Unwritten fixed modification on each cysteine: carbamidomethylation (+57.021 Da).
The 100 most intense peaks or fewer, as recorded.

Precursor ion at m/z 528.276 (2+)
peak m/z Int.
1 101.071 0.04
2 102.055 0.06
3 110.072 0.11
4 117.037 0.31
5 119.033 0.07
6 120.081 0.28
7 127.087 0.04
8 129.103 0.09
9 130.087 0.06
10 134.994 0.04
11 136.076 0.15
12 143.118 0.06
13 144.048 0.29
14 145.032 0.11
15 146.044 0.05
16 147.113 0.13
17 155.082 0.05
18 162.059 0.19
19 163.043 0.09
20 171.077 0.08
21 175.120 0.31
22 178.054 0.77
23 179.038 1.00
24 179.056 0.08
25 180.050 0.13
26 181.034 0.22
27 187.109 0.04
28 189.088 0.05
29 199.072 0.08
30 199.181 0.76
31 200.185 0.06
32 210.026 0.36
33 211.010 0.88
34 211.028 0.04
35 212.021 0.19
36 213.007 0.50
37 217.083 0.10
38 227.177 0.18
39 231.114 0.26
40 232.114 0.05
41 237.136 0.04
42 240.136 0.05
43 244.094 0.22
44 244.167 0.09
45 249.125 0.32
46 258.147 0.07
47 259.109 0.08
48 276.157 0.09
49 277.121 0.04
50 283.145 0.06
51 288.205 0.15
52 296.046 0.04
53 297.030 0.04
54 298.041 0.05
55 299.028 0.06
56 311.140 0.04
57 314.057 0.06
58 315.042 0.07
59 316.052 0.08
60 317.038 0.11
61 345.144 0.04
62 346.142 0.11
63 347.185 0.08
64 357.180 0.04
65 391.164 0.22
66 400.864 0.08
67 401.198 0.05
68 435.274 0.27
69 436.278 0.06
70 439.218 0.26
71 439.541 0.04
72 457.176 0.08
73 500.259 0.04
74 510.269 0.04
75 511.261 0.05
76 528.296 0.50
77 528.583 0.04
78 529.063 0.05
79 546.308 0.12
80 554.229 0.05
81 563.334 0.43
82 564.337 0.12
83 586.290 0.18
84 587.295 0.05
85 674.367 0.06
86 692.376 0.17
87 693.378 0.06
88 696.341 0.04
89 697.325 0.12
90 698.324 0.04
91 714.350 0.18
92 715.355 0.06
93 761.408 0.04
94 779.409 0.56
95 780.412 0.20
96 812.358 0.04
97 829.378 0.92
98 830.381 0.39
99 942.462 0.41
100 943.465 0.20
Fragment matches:
147.11  y1 +K
276.16  y2 +E
439.22  y3 +Y
586.29  y4 +F
714.35  y5 +Q
829.38  y6 +D
942.46  y7 +L
227.18  b2 +LL
129.10  y1-18
130.09  y1-17
258.15  y2-18
696.34  y5-18
697.33  y5-17
812.36  y6-17
199.18  a2
357.18  internal LDQ
391.16  internal DQF
554.23  internal DQFY
101.07  imm Q
102.06  imm E
120.08  imm F
136.08  imm Y
200.19  a2 iso1
587.30  y4 iso1
698.32  y5-17 iso1
715.36  y5 iso1
830.38  y6 iso1
943.47  y7 iso1
Suggested sequence: LLDQFYEK, high
Formula: C50H74N10O15 | Monoisotopic mass: 1054.5335 Da | Explained intensity: 31% | Specificity: one end was not made by the enzyme

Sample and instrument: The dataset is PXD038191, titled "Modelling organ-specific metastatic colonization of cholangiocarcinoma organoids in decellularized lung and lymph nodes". The sample under study is from Homo sapiens. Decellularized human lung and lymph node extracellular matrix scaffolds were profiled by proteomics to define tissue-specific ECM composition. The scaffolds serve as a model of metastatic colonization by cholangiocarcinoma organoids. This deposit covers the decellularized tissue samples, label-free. Experimental condition: material: decellularized lung tissue. The protease here was trypsin. Instrument = Orbitrap Fusion Lumos; fragmentation = HCD.